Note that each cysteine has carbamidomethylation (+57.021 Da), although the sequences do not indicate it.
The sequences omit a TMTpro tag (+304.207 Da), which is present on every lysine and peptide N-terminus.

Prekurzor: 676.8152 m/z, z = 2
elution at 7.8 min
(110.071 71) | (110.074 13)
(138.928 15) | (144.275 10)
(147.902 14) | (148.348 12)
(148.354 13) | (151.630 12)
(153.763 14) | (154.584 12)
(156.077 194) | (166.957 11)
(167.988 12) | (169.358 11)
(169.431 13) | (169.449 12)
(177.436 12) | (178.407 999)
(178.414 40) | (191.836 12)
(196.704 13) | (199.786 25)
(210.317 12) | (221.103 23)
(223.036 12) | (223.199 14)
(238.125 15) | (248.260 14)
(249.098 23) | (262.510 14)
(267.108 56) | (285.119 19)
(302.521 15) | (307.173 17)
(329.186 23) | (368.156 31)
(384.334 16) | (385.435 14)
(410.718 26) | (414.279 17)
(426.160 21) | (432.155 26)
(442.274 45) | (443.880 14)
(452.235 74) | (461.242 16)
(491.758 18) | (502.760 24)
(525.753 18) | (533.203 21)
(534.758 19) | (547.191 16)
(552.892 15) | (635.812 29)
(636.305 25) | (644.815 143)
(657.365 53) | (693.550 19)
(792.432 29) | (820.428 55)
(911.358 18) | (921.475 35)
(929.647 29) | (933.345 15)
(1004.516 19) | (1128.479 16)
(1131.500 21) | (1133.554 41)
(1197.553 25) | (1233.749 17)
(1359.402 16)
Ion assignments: y1+ +H = 156.077 | y2+ +E = 285.119 | y3+ +M[Oxidation] = 432.155 | y4+ +T = 533.203 | y4++ = 267.108 | y7+ +TNY = 911.358 | b1+ +H = 442.274 | b3+ +TN = 657.365 | b4+ +Y = 820.428 | b4++ = 410.718 | b5+ +T = 921.475 | b5++ = 461.242 | b6++ +M[Oxidation] = 534.758 | b7+ +E = 1197.553 | y3-CH4SO+ = 368.156 | b5-H2O++ = 452.235 | b6-CH4SO+ = 1004.516 | b6-H2O++ = 525.753 | b7-CH4SO+ = 1133.554 | a1+ = 414.279 | a4+ = 792.432 | parent-CH4SO++ = 644.815 | imm H = 110.071
Match: HTNYTM[Oxidation]EH (confidence 0.99)
Mods: oxidation on M6 | Formula: C51[13C]7H86N14[15N]2O19S | Calculated monoisotopic mass: 1351.6151 Da | Precursor error: +0.5 ppm | Matched intensity: 37% | Cleavages seen: 6 of 7 | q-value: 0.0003 | Peptide ends: one end was not made by the enzyme | Residues the ladder does not order: T2-N3

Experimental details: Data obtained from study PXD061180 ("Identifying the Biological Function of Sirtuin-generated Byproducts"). The sample is from Homo sapiens. The digesting enzyme was trypsin. Mass spectrometer: Orbitrap Fusion Lumos. Fragmentation method: HCD.